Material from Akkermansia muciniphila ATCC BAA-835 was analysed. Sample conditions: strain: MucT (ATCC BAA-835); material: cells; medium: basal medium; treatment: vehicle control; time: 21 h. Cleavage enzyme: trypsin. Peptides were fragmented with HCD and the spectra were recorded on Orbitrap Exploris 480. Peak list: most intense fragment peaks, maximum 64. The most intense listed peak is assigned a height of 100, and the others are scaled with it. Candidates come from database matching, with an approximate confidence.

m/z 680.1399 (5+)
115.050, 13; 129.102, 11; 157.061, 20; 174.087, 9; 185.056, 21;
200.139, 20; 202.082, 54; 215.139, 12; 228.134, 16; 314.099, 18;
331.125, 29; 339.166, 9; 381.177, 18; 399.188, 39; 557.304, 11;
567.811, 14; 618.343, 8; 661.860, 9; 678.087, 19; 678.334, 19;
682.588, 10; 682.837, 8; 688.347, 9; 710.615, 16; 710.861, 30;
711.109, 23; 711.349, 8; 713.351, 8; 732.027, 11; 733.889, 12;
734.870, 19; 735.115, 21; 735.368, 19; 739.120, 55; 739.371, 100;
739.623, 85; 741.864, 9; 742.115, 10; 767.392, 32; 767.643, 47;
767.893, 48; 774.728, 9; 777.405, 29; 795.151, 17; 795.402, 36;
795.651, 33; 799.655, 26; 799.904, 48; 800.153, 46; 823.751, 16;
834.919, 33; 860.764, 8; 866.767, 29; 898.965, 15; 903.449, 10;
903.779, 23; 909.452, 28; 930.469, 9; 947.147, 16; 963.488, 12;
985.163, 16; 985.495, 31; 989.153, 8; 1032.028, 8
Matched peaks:
y10++: 618.343
y11++ +S: 661.860
y13++ +GS: 733.889
y14++ +S: 777.405
y15++ +D: 834.919
y16++ +K: 898.965
y17++ +E: 963.488
y18++ +H: 1032.028
y18+++: 688.347
y19+++ +M: 732.027
y20+++ +K: 774.728
y21+++ +F: 823.751
y22+++ +E: 866.767
y23+++ +Q: 909.452
y24+++ +L: 947.147
y25+++ +N: 985.163
b2 +SN: 202.082
b3 +E: 331.125
b2-NH3: 185.056
b3-NH3: 314.099
a2: 174.087
y25+++ isotope: 985.495
Match: SNEINLQEFKMHEKDSGSSSYQIARLTQR, probability 99%
Mods: none
Matched intensity: 29%
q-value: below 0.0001
Protein match: Small ribosomal subunit protein uS15 (rpsO, B2UNB0)
Residues: 2-30
Taxon: Akkermansia muciniphila
Observed mass: 3395.663 Da
Order not shown by the fragments: S1-N2, G17-S18, S20-R29